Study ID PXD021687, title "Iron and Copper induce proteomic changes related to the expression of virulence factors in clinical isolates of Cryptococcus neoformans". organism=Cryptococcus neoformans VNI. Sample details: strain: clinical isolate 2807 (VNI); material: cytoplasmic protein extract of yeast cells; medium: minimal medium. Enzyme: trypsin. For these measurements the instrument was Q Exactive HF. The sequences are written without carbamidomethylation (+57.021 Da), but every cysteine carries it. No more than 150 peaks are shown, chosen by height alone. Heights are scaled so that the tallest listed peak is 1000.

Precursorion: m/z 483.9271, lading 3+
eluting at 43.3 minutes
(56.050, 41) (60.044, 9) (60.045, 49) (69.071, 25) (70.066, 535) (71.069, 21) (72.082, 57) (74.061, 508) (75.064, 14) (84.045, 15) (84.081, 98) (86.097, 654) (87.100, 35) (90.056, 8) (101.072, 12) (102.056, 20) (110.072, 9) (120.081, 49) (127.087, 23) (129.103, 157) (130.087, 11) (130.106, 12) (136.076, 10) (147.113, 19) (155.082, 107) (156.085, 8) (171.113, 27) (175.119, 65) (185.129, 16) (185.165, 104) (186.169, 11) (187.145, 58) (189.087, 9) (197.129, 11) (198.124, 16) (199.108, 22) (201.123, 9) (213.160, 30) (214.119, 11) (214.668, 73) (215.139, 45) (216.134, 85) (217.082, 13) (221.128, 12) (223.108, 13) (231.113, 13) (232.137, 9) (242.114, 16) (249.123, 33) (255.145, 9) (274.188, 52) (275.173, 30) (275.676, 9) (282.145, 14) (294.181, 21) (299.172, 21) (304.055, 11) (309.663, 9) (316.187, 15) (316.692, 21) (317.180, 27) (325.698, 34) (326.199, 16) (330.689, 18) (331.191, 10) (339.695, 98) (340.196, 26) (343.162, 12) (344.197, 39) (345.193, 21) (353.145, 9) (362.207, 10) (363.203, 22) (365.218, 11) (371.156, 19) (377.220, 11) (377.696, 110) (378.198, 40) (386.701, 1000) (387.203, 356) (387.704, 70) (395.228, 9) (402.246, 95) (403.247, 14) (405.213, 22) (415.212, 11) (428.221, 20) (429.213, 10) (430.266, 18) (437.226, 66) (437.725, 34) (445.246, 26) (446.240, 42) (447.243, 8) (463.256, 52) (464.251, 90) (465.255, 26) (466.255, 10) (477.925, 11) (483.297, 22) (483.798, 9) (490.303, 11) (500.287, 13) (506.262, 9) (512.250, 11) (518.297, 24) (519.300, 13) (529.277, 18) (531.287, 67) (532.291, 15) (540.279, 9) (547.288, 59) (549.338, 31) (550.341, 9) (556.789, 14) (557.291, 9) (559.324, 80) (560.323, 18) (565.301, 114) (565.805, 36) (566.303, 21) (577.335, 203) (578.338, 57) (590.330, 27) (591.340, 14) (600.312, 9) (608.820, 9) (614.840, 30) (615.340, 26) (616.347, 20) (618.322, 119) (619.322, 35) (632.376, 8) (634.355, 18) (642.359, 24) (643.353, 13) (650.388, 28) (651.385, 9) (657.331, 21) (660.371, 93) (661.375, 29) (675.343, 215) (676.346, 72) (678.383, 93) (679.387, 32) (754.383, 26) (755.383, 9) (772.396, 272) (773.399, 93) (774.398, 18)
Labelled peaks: [(60.045, "a1"), (70.066, "imm P"), (71.069, "imm P isotope"), (72.082, "imm V"), (74.061, "imm T"), (75.064, "imm T isotope"), (84.045, "imm E-H2O"), (84.081, "imm K-NH3"), (86.097, "imm L/I"), (87.100, "imm L/I isotope"), (101.072, "imm Q"), (102.056, "imm E"), (120.081, "imm F"), (127.087, "internal PG-CO"), (155.082, "internal PG"), (156.085, "internal PG isotope"), (175.119, "y1"), (187.145, "internal TI-CO"), (189.087, "internal SE-CO"), (197.129, "internal TI-H2O"), (198.124, "b2-H2O"), (199.108, "b2-NH3"), (215.139, "internal TI"), (216.134, "b2"), (217.082, "internal SE"), (221.128, "internal FT-CO"), (231.113, "internal FT-H2O"), (242.114, "internal PGS"), (249.123, "internal FT"), (274.188, "y2"), (309.663, "y5++"), (316.187, "internal TIT"), (330.689, "b6-H2O++"), (331.191, "b6-H2O++ isotope"), (339.695, "b6++"), (340.196, "b6++ isotope"), (343.162, "internal TPGS"), (344.197, "internal FTI-H2O"), (345.193, "b3-H2O"), (362.207, "internal FTI"), (363.203, "b3"), (371.156, "internal PGSE"), (377.220, "internal KFT"), (377.696, "y7-H2O++"), (378.198, "y7-H2O++ isotope"), (386.701, "y7++"), (387.203, "y7++ isotope"), (387.704, "y7++ 2nd isotope"), (402.246, "y3"), (403.247, "y3 isotope"), (428.221, "y8-H2O++"), (437.226, "y8++"), (437.725, "y8++ isotope"), (446.240, "b4-H2O"), (447.243, "b4-H2O isotope"), (463.256, "internal FTIT"), (464.251, "b4"), (465.255, "b4 isotope"), (466.255, "b4 2nd isotope"), (477.925, "precursor-H2O+++"), (490.303, "internal KFTI"), (531.287, "y4"), (532.291, "y4 isotope"), (549.338, "a5"), (550.341, "a5 isotope"), (559.324, "b5-H2O"), (560.323, "b5-H2O isotope"), (577.335, "b5"), (578.338, "b5 isotope"), (600.312, "y5-H2O"), (608.820, "y11-H2O++"), (618.322, "y5"), (619.322, "y5 isotope"), (650.388, "a6"), (651.385, "a6 isotope"), (657.331, "y6-H2O"), (660.371, "b6-H2O"), (661.375, "b6-H2O isotope"), (675.343, "y6"), (676.346, "y6 isotope"), (678.383, "b6"), (679.387, "b6 isotope"), (754.383, "y7-H2O"), (755.383, "y7-H2O isotope"), (772.396, "y7"), (773.399, "y7 isotope"), (774.398, "y7 2nd isotope")]
Best candidate: SKFTITPGSEQVR [very high]
Molecular formula: C63H104N18O21
Error: -2.0 ppm
Intensity explained: 82%
Cleavages seen: 11 of 12
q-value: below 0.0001
Source protein: Aconitate hydratase, mitochondrial (CNAG_01137, J9VL89)
Taxon: Cryptococcus neoformans
Measured neutral mass: 1448.759 Da
Residues the ladder does not order: S1-K2